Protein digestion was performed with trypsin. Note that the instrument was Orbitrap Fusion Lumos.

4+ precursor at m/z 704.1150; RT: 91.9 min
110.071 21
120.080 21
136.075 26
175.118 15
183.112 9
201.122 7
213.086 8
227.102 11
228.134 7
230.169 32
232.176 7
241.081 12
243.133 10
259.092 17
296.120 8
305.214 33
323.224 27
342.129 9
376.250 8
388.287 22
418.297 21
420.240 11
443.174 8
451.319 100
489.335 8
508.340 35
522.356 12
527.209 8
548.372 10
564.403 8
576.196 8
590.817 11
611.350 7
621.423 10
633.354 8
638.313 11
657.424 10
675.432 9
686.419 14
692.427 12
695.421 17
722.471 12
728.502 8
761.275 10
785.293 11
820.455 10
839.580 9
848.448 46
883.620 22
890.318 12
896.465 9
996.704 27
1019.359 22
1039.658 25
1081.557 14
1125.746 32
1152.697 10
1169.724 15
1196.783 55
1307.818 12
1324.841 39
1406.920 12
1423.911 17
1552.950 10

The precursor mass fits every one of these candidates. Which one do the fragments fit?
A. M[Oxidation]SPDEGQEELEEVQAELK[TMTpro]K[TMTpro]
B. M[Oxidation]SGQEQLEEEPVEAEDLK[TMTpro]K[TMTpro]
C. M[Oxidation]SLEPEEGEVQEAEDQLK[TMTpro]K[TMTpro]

A (M[Oxidation]SPDEGQEELEEVQAELK[TMTpro]K[TMTpro]).

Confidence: 0.85
Alternatives: MSP[Oxidation]DEGQEELEEVQAELK[TMTpro]K[TMTpro] (confidence 0.10)
Marked peaks (first sequence): tag ion (305.21), internal PDE (342.13), y1 (451.32), internal PDEGQ (527.21), b5 (576.20), internal ELK[TMTpro]-H2O (657.42), internal ELK[TMTpro] (675.43), b7 (761.28), y2 (883.62), b8 (890.32), y3 (996.70), b9 (1019.36), y4 (1125.75), y5 (1196.78), y6-NH3 (1307.82), y6 (1324.84), y7 (1423.91), y8 (1552.95)